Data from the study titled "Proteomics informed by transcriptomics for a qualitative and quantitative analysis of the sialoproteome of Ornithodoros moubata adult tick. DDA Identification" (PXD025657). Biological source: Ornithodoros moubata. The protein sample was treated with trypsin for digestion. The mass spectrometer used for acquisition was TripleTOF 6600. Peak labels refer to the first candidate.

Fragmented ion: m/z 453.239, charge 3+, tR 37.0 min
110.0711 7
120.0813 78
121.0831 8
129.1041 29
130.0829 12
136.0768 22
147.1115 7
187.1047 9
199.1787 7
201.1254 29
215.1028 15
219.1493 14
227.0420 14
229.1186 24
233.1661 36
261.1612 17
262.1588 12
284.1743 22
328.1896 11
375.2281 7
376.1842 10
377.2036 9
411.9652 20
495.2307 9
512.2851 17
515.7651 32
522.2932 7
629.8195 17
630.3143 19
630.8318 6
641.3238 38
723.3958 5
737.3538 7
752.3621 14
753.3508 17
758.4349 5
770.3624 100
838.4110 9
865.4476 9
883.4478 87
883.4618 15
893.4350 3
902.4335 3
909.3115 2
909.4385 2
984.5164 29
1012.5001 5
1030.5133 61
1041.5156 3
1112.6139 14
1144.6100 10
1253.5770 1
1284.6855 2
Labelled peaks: 147.11 is y1, 284.17 is y2, 512.29 is y4, 641.32 is y5, 770.36 is y6, 883.45 is y7, 1030.51 is y8, 515.77 is y8^2+, 629.82 is y10^2+, 215.10 is b2, 328.19 is b3, 752.36 is y6-H2O, 753.35 is y6-NH3, 865.45 is y7-H2O, 1012.50 is y8-H2O, 187.10 is a2, 201.13 is internal DL-CO, 229.12 is internal DL, 233.17 is internal LF-CO, 261.16 is internal LF, 376.18 is internal DLF, 110.07 is imm(H), 120.08 is imm(F), 121.08 is imm(F) iso1
Candidates, best first:
1. VDLFLEEDLHK [firm]
PTMs: none | Calculated mass: 1356.6925 Da | Share of listed intensity explained: 69% | Backbone bonds with an ion: 9 of 10 | Taxon: Ornithodoros moubata | Precursor neutral mass: 1356.695 Da | Stretches of unproven order: D8-L9